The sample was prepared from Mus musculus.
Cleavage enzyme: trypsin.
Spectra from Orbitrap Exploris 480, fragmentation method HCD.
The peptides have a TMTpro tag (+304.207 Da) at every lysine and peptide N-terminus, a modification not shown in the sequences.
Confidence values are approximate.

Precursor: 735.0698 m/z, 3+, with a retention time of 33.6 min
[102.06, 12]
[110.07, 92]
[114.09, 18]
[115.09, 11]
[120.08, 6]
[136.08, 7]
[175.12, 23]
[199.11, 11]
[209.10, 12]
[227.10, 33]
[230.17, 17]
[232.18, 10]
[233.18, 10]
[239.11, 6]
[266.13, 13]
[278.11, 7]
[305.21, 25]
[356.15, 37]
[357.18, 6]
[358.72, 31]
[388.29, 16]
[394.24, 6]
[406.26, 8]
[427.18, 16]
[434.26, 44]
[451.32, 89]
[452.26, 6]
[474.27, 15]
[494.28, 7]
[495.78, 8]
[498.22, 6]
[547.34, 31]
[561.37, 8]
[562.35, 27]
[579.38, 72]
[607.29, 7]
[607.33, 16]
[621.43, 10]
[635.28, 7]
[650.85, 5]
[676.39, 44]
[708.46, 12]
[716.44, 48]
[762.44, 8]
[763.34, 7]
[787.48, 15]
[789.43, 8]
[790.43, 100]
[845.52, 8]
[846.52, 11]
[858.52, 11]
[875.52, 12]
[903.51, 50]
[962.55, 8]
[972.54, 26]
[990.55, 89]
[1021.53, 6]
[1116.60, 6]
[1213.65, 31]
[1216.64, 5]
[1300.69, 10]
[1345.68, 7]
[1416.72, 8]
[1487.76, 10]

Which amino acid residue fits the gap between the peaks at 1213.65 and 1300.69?
A difference of 87.04 is observed; it matches serine (S), residue mass 87.03.

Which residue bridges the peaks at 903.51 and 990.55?
Subtraction gives 87.04, which matches the residue mass of serine (S) (87.03).

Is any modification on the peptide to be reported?
Nope.

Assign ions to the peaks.
102.06: imm E
110.07: imm H
199.11: internal PE-28
209.10: internal AH
227.10: internal PE
266.13: internal HQ
305.21: intact tag
356.15: internal PEE
357.18: internal LEN
358.72: y3^2
394.24: y4^2
406.26: a1
427.18: internal PEEA
434.26: b1
451.32: y1
494.28: y6^2
498.22: internal PEEAA
547.34: b2
561.37: y2-18
562.35: y2-17
579.38: y2
607.33: y8^2
635.28: internal PEEAAH
650.85: y9^2
676.39: b3
716.44: y3
762.44: a4
787.48: y4
790.43: b4
858.52: y5
875.52: a5
903.51: b5
962.55: a6
972.54: b6-18
990.55: b6
1116.60: y7
1213.65: y8
1216.64: b8
1300.69: y9
1345.68: b9
1416.72: b10
1487.76: b11

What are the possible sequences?
ELENLSPEEAAHQK 0.99

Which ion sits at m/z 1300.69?
That's y9 at m/z 1300.69, in other words the last 9 residues (SPEEAAHQK), charge 1+.

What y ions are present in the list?
y1, y2, y3, y4, y5, y6, y7, y8 and y9.

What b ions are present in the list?
b1, b2, b3, b4, b5, b6, b8, b9, b10 and b11.

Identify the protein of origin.
Hepatocyte nuclear factor 1-alpha (Hnf1a, P22361), residues 88 to 101.